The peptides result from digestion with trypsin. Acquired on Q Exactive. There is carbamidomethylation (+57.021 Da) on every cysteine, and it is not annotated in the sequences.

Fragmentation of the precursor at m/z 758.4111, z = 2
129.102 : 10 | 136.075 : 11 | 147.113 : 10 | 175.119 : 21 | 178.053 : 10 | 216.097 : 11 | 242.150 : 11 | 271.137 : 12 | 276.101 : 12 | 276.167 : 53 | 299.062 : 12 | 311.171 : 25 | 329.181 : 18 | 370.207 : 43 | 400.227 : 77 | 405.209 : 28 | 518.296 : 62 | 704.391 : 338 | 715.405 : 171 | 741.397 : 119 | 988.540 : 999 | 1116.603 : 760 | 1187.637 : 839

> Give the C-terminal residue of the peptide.
It is arginine (R).

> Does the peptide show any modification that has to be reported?
No modification to report.

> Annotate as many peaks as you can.
y9 = 988.540; y11 = 1187.637; y10 = 1116.603; y6 = 704.391; y4 = 518.296; y2 = 276.167; y3 = 405.209; b3-H2O = 311.171; y1 = 175.119; b3 = 329.181; SQ internal = 216.097

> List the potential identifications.
LSQAQGNLSVLETR
Match probability: 99%

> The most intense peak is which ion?
That peak, m/z 988.540, is y9: the last 9 residues (GNLSVLETR), charge 1+.

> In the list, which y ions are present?
y1, y2, y3, y4, y6, y9, y10 and y11.

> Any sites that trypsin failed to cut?
None were missed.